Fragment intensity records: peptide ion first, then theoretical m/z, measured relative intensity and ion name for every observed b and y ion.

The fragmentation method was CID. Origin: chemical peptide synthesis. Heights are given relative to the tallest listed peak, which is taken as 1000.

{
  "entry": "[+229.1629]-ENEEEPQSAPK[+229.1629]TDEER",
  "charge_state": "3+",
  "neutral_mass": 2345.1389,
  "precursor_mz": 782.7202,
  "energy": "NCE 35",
  "productMz": [304.162, 359.213, 433.204, 473.256, 503.772, 548.231, 552.298, 587.817, 602.298, 631.333, 649.279, 695.362, 731.341, 743.889, 808.410, 849.441, 860.383, 872.931, 899.965, 937.452, 957.436, 994.474, 1006.537, 1022.000, 1085.495, 1086.521, 1103.589, 1172.527, 1174.627, 1243.564, 1261.659, 1486.770],
  "relInt": [210, 60, 320, 50, 10, 30, 240, 60, 170, 80, 40, 10, 280, 680, 140, 80, 760, 130, 20, 30, 1000, 120, 10, 630, 70, 580, 180, 40, 40, 90, 40, 20],
  "label": ["y2", "b1", "y3", "b2", "y6^2", "y4", "y7^2", "y8^2", "b3", "y9^2", "y5", "y10^2", "b4", "y11^2", "y12^2", "b11^2", "b5", "y13^2", "b12^2", "y14^2", "b6", "y15^2", "y6", "b14^2", "b7", "b15^2", "y7", "b8", "y8", "b9", "y9", "y11"]
}

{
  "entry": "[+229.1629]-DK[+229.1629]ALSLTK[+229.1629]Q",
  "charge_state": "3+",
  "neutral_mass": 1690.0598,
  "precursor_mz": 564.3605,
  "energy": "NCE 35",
  "productMz": [345.197, 351.731, 387.250, 443.792, 459.795, 487.308, 504.334, 543.850, 594.374, 605.382, 673.942, 702.455, 718.466, 773.003, 773.492, 805.498, 886.576, 918.582, 973.608, 989.619, 1086.692, 1187.740],
  "relInt": [340, 220, 560, 1000, 80, 540, 280, 580, 240, 480, 500, 60, 240, 180, 180, 560, 60, 120, 60, 80, 40, 40],
  "label": ["b1", "b2^2", "b3^2", "b4^2", "y6^2", "b5^2", "y2", "b6^2", "b7^2", "y3", "y8^2", "b2", "y4", "b8^2", "b3", "y5", "b4", "y6", "b5", "y7", "b6", "b7"]
}

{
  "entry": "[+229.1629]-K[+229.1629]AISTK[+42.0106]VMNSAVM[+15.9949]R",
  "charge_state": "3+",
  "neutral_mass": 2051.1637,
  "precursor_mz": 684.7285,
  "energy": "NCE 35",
  "productMz": [294.218, 322.154, 329.736, 386.278, 421.223, 429.794, 480.318, 492.260, 547.278, 565.371, 579.292, 587.428, 597.802, 614.905, 658.465, 693.335, 697.860, 733.379, 737.447, 771.549, 780.963, 816.481, 824.375, 858.581, 866.016, 923.444, 939.533, 959.629, 1093.549, 1129.734, 1194.597, 1228.803, 1281.629],
  "relInt": [40, 10, 120, 240, 30, 110, 100, 40, 20, 870, 80, 50, 20, 1000, 120, 70, 10, 20, 220, 120, 190, 190, 260, 60, 210, 180, 70, 30, 30, 30, 20, 30, 40],
  "label": ["b1^2", "y2", "b2^2", "b3^2", "y3", "b4^2", "b5^2", "y4", "y9^2", "b6^2", "y5", "b1", "y10^2", "b7^2", "b2", "y6", "y12^2", "y13^2", "b9^2", "b3", "b10^2", "b11^2", "y7", "b4", "b12^2", "y8", "b13^2", "b5", "y9", "b6", "y10", "b7", "y11"]
}

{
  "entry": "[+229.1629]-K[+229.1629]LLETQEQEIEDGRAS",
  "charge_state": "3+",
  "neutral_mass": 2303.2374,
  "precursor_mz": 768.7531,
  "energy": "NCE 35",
  "productMz": [294.218, 350.760, 390.210, 407.302, 471.823, 505.237, 522.347, 586.376, 587.428, 634.279, 650.897, 681.810, 700.512, 714.927, 746.332, 747.363, 779.448, 813.596, 835.990, 859.416, 876.406, 900.511, 942.639, 958.025, 986.536, 1004.464, 1043.687, 1064.586, 1133.507, 1171.745, 1261.566, 1300.788, 1362.613, 1491.656, 1604.740],
  "relInt": [40, 90, 450, 120, 260, 140, 150, 360, 100, 160, 380, 10, 150, 490, 30, 270, 630, 70, 160, 30, 160, 260, 130, 1000, 70, 140, 60, 50, 120, 50, 30, 50, 60, 30, 10],
  "label": ["b1^2", "b2^2", "y4", "b3^2", "b4^2", "y5", "b5^2", "b6^2", "b1", "y6", "b7^2", "y12^2", "b2", "b8^2", "y13^2", "y7", "b9^2", "b3", "b10^2", "y15^2", "y8", "b11^2", "b4", "b12^2", "b13^2", "y9", "b5", "b14^2", "y10", "b6", "y11", "b7", "y12", "y13", "y14"]
}

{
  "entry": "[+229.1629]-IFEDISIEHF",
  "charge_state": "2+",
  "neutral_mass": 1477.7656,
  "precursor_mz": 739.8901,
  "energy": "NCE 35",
  "productMz": [303.145, 343.254, 430.711, 432.188, 490.323, 545.272, 619.365, 632.304, 657.351, 734.392, 745.388, 847.476, 860.415, 934.508, 989.457, 1047.592, 1136.526, 1176.635],
  "relInt": [190, 50, 10, 70, 40, 40, 70, 60, 1000, 160, 60, 140, 30, 200, 10, 140, 50, 820],
  "label": ["y2", "b1", "y7^2", "y3", "b2", "y4", "b3", "y5", "b9^2", "b4", "y6", "b5", "y7", "b6", "y8", "b7", "y9", "b8"]
}

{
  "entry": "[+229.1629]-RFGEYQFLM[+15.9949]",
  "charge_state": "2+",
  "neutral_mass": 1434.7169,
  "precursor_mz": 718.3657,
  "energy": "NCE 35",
  "productMz": [279.137, 360.206, 386.271, 426.206, 441.737, 505.766, 579.301, 590.361, 635.843, 882.467, 1010.526, 1050.460, 1157.594, 1270.678],
  "relInt": [50, 20, 40, 30, 20, 140, 530, 40, 1000, 50, 130, 20, 120, 110],
  "label": ["y2", "b4^2", "b1", "y3", "b5^2", "b6^2", "b7^2", "b3", "b8^2", "b5", "b6", "y8", "b7", "b8"]
}